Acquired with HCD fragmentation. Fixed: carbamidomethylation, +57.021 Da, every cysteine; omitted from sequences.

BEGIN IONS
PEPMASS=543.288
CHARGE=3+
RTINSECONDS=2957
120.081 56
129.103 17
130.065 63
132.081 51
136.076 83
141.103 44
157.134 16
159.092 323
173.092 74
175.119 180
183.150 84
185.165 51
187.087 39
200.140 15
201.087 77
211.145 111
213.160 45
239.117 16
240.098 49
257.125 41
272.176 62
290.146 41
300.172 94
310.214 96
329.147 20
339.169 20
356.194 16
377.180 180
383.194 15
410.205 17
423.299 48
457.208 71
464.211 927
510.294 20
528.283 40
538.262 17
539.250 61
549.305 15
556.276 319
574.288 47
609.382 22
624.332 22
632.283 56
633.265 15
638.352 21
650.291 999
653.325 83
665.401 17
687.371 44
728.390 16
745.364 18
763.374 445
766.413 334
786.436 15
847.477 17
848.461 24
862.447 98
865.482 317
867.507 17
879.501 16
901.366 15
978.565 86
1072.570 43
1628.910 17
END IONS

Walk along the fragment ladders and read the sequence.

At charge 3+, a precursor m/z of 543.288 gives a neutral mass of 1626.842 Da.

y ladder as read from the C-terminus, with water plus a proton (19.018) as the base:
y1 175.119: +156.101 = R
y2 290.146: +115.027 = D
y3 377.180: +87.034 = S
y4 464.211: +87.031 = S
y5 650.291: +186.080 = W
y6 763.374: +113.083 = L/I
y7 862.447: +99.073 = V
End of the y ladder to MH+: 765.40 = a gap, left open

From a start of one proton (1.007), the b ions read from the N-terminal end:
b2 201.087: +200.080 = perhaps A + E (order unknown)
b3 329.147: +128.060 = Q
b4 457.208: +128.061 = Q
b5 556.276: +99.068 = V
b6 653.325: +97.049 = P
b7 766.413: +113.088 = L/I
b8 865.482: +99.069 = V
b9 978.565: +113.083 = L/I

Putting the steps together: <200.080>QQVPLVLWSSDR. This is not a full sequence. L stands for leucine or isoleucine, which have the same mass.

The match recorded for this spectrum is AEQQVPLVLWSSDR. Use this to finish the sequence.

AE weighs 200.080, for the gap of 200.080.
Total: 1626.837 Da calculated, 1626.842 Da from the precursor.

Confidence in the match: very strong
Peak labels: 650.29 [y5], 464.21 [y4], 763.37 [y6], 766.41 [b7], 159.09 [immonium W], 556.28 [b5], 865.48 [b8], 377.18 [y3], 175.12 [y1], 211.15 [internal PL], 862.45 [y7], 310.21 [internal VPL], 300.17 [internal LW], 978.57 [b9], 183.15 [internal PL-CO], 653.33 [b6], 201.09 [b2], 173.09 [a2], 457.21 [b4], 272.18 [internal LW-CO], 539.25 [b5-NH3], 632.28 [y5-H2O], 185.17 [internal LV-CO], 423.30 [internal PLVL], 213.16 [internal LV], 257.13 [internal QQ], 290.15 [y2], 528.28 [y9-NH3^2+], 848.46 [b8-NH3], 609.38 [internal PLVLW], 329.15 [b3], 745.36 [y6-H2O], 847.48 [b8-H2O], 538.26 [b5-H2O], 356.19 [internal QQV], 633.27 [y5-NH3]